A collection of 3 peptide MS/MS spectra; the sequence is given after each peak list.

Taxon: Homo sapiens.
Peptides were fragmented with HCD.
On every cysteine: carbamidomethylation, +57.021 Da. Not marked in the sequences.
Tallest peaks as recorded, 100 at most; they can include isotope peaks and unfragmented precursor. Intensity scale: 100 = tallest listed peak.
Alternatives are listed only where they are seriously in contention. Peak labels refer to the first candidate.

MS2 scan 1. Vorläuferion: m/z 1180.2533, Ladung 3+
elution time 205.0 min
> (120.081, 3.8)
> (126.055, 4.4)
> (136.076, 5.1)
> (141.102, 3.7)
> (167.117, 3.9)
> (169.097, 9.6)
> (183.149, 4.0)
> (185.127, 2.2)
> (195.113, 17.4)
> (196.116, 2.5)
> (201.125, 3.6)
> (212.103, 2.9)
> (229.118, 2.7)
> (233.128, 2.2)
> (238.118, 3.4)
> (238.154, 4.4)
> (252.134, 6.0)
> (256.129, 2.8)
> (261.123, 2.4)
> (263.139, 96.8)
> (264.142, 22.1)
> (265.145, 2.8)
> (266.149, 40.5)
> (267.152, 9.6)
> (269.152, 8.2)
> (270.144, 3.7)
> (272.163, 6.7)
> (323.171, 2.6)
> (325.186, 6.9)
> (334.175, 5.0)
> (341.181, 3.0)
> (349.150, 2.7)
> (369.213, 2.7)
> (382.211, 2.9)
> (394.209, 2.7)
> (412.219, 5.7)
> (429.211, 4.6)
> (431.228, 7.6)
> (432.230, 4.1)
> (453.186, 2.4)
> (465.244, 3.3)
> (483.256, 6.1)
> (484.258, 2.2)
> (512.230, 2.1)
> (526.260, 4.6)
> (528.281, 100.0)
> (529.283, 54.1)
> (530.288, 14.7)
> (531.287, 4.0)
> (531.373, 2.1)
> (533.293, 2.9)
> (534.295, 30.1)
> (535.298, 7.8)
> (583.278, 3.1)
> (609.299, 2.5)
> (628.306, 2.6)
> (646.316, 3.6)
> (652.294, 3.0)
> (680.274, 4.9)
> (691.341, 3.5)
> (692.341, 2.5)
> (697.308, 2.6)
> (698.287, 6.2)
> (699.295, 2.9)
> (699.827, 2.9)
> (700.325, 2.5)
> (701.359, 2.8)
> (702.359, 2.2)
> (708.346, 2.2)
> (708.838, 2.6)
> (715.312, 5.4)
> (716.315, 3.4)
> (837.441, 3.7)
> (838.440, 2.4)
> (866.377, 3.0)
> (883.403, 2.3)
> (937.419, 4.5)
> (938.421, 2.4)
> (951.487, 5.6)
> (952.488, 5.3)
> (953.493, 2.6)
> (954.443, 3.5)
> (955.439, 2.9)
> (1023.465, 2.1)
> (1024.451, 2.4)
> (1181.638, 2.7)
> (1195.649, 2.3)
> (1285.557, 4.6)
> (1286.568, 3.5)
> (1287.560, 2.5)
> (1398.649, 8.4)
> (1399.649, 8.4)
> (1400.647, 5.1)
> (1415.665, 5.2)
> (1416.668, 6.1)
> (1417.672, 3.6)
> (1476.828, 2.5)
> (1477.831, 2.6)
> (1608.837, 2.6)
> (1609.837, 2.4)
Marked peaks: [(528.28, "y5"), (263.14, "y2"), (529.28, "y5 isotope"), (266.15, "int PPA"), (264.14, "y2 isotope"), (195.11, "int PP"), (530.29, "y5 2nd isotope"), (267.15, "int PPA isotope"), (169.10, "int PA"), (1399.65, "b14-NH3 isotope"), (1398.65, "b14-NH3"), (431.23, "y4"), (325.19, "int NLP"), (698.29, "b7-NH3"), (1416.67, "b14 isotope"), (483.26, "int PATAAA"), (252.13, "int TPA-H2O"), (412.22, "int NLPS"), (715.31, "b7"), (1415.67, "b14"), (1400.65, "b14-NH3 2nd isotope"), (136.08, "imm Y"), (334.18, "y3"), (429.21, "int AYPP"), (1285.56, "b13-NH3"), (937.42, "b10-NH3"), (432.23, "y4 isotope"), (531.29, "y5 3rd isotope"), (167.12, "int PP-CO"), (120.08, "imm F"), (270.14, "int TPA"), (141.10, "int PA-CO"), (1417.67, "b14 2nd isotope"), (691.34, "y6"), (954.44, "b10"), (1286.57, "b13-NH3 isotope"), (716.32, "b7 isotope"), (238.12, "int GTP-H2O"), (341.18, "int TPAA"), (866.38, "b9-NH3"), (212.10, "int NP"), (699.30, "b7-NH3 isotope"), (699.83, "b14-NH3++"), (955.44, "b10 isotope"), (256.13, "int GTP"), (265.15, "y2 2nd isotope"), (349.15, "int SFN"), (369.21, "int LPSA"), (697.31, "b7-H2O"), (196.12, "int PP isotope"), (700.33, "b14-NH3++ isotope"), (692.34, "y6 isotope"), (1024.45, "b11-NH3"), (261.12, "int YP"), (453.19, "b4-NH3"), (938.42, "b10-NH3 isotope"), (883.40, "b9"), (185.13, "int AL"), (484.26, "int PATAAA isotope"), (233.13, "int YP-CO"), (512.23, "b11-H2O++"), (1023.47, "b11-H2O")]
Peptide: QGFHSGTPAASFNLPSALGSGGPINPATAAAYPPAPF
Probability correct: 90%

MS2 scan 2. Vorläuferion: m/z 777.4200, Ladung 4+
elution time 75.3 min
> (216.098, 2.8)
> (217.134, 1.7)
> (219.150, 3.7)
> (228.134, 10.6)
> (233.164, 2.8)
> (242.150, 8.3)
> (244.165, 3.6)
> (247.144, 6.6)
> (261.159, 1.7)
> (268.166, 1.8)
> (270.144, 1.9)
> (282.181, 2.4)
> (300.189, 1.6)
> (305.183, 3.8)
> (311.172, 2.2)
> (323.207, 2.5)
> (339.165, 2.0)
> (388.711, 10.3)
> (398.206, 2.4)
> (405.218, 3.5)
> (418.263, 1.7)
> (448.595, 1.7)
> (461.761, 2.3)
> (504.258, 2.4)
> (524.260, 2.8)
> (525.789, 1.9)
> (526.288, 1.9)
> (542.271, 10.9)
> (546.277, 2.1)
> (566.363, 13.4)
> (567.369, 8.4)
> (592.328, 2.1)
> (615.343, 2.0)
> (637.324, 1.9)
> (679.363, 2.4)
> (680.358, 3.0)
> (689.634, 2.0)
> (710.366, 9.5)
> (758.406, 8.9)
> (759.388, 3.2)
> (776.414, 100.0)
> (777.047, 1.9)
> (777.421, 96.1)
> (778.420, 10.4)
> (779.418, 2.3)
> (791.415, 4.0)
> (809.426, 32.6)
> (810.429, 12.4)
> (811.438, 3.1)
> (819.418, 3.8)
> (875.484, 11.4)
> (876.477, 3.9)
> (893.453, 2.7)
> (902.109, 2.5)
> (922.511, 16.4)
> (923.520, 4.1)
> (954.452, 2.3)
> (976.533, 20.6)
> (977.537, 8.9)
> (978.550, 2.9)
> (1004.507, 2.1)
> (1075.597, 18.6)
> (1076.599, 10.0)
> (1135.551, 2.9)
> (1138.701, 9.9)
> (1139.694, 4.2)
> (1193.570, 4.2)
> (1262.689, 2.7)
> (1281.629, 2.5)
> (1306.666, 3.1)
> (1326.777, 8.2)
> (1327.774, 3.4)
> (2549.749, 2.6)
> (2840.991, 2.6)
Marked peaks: [(809.43, "b8"), (976.53, "y10"), (1075.60, "y11"), (922.51, "b9"), (810.43, "b8 isotope"), (875.48, "y9"), (542.27, "b5"), (388.71, "y8++"), (1076.60, "y11 isotope"), (710.37, "b7"), (758.41, "y8-H2O"), (977.54, "y10 isotope"), (242.15, "int LQ"), (923.52, "b9 isotope"), (791.42, "b8-H2O"), (305.18, "y3"), (405.22, "b8++"), (759.39, "y8-NH3"), (811.44, "b8 2nd isotope"), (216.10, "int QS"), (524.26, "b5-H2O"), (282.18, "int VVT-H2O"), (679.36, "y7"), (461.76, "b9++"), (592.33, "y6"), (525.79, "b10++"), (526.29, "b10++ isotope"), (268.17, "int PAV"), (418.26, "y4"), (300.19, "int VVT")]
Peptide: GVHTFPAVLQSSGLYSLSSVVTVPSSSLGTK selected as M+1
Probability correct: 90%

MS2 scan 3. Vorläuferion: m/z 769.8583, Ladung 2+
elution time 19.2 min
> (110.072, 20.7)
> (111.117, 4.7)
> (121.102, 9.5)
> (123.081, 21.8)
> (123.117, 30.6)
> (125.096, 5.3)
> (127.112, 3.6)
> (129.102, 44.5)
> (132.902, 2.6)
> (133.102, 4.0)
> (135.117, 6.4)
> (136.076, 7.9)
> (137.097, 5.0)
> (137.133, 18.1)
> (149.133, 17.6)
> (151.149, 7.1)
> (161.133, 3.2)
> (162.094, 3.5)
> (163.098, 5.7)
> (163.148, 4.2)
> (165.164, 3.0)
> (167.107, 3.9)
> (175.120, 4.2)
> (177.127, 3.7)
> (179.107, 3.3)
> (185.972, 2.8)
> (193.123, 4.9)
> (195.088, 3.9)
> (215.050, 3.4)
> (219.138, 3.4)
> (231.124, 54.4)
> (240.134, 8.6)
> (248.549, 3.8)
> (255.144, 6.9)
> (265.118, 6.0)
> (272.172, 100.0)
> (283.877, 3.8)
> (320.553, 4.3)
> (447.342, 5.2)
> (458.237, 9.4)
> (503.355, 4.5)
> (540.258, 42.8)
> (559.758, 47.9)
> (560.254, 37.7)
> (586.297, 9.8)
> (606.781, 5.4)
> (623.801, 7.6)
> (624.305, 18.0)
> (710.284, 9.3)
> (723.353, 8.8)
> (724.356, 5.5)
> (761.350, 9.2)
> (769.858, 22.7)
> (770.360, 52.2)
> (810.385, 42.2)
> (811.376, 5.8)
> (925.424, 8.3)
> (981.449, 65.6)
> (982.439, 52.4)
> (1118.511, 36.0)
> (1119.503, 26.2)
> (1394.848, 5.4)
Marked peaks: [(272.17, "y2"), (981.45, "y9"), (559.76, "y10++"), (540.26, "b4-H2O"), (810.39, "y7"), (560.25, "y10++ isotope"), (1118.51, "y10"), (769.86, "prec++"), (110.07, "imm H"), (586.30, "y5"), (458.24, "y4"), (761.35, "prec-NH3++"), (723.35, "y6"), (136.08, "imm Y"), (623.80, "y11++"), (255.14, "y2-NH3"), (265.12, "a2"), (724.36, "y6 isotope"), (175.12, "y1"), (195.09, "int HG")]
Peptide: YEKHGNSHQGEPR
Probability correct: 99%